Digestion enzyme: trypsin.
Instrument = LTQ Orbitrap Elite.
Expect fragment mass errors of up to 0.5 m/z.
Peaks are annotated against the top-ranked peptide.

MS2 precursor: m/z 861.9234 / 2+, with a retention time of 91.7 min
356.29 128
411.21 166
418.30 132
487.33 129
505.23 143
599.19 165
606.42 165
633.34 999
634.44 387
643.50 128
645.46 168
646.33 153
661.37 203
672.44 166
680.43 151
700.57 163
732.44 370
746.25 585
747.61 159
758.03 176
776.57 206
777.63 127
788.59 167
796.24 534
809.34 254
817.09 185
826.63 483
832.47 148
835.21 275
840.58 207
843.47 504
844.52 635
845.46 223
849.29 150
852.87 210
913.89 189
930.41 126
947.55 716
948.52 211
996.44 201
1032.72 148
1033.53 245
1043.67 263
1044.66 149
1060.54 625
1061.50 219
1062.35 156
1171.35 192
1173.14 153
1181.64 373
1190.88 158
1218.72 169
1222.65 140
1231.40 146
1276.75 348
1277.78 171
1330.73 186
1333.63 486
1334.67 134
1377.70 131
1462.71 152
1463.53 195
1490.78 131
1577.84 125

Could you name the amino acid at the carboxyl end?
Lysine [K].

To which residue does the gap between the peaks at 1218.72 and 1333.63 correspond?
The gap comes to 114.91. The residue that fits is aspartate (D), residue mass 115.03.

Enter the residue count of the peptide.
A total of 15 residues.

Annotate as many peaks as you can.
487.33 [y4-H2O]; 505.23 [y4]; 645.46 [b6-H2O]; 661.37 [y5]; 732.44 [y6]; 746.25 [y13^2]; 776.57 [b7]; 777.63 [b7 isotope]; 796.24 [y14^2]; 843.47 [y7-NH3]; 852.87 [prec-H2O^2]; 930.41 [y8-NH3]; 947.55 [y8]; 948.52 [y8 isotope]; 1043.67 [y9-NH3]; 1060.54 [y9]; 1061.50 [y9 isotope]; 1218.72 [b11]; 1276.75 [y11]; 1277.78 [y11 isotope]; 1333.63 [b12]; 1334.67 [b12 isotope]; 1377.70 [y12]; 1462.71 [b13]; 1490.78 [y13]

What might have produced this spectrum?
MTLTSELSQARDENK
ID confidence: 99%

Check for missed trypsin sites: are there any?
missed=1; after R11.

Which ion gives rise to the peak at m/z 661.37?
m/z 661.37 is due to y5, that is, the last 5 residues (RDENK), charge 1+.

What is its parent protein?
Ezrin (EZR, A0A8C0NG72), residues 532 to 546.